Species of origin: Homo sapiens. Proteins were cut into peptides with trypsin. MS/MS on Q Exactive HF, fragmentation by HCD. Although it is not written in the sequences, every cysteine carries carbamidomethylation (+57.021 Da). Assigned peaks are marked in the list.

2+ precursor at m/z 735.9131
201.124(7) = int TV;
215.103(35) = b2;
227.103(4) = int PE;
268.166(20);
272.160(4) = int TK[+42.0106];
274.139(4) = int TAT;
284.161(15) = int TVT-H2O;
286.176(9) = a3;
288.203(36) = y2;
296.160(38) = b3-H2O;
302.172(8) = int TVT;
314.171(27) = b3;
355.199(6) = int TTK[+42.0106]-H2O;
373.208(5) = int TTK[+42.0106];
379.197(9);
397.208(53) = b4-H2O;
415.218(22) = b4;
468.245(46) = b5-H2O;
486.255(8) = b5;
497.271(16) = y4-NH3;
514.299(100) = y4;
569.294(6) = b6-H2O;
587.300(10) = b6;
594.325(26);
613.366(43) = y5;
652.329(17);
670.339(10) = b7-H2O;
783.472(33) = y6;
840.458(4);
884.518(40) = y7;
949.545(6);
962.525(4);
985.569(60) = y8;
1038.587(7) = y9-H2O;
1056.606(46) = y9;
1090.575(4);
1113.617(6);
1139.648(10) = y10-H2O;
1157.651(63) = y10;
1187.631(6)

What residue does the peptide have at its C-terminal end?
R, that is, arginine.

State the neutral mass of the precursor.
The m/z less the proton mass (1.00728), all multiplied by 2, is 1469.812 Da.

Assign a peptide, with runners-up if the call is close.
* [+42.0106]-ATVTATTK[+42.0106]VPEIR - very high, 99%

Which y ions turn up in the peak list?
y2, y4, y5, y6, y7, y8, y9 and y10.